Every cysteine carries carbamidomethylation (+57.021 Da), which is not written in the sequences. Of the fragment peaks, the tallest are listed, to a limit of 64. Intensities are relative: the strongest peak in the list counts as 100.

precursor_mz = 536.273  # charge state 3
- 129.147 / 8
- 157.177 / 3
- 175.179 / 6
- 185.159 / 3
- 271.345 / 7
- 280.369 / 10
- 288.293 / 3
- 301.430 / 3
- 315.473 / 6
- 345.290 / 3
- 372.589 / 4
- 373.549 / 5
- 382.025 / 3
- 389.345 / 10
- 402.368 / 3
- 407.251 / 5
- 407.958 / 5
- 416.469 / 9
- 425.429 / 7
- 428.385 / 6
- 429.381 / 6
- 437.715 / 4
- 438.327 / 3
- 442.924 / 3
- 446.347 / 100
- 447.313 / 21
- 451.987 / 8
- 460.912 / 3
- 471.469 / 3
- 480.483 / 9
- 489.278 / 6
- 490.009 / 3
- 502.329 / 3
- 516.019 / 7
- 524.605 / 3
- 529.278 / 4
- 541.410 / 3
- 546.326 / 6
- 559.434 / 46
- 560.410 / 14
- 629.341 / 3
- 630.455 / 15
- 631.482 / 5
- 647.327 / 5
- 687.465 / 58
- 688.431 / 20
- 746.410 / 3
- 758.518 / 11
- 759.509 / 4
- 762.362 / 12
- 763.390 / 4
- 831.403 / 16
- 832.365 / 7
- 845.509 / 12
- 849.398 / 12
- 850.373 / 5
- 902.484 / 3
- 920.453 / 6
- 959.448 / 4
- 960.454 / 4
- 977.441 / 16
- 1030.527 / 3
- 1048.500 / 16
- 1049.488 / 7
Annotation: no assignments
Peptide: unknown
Measured neutral mass: 1605.797 Da

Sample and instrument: The sample: run type: standard. Acquired with HCD fragmentation. Source: synthetic peptides.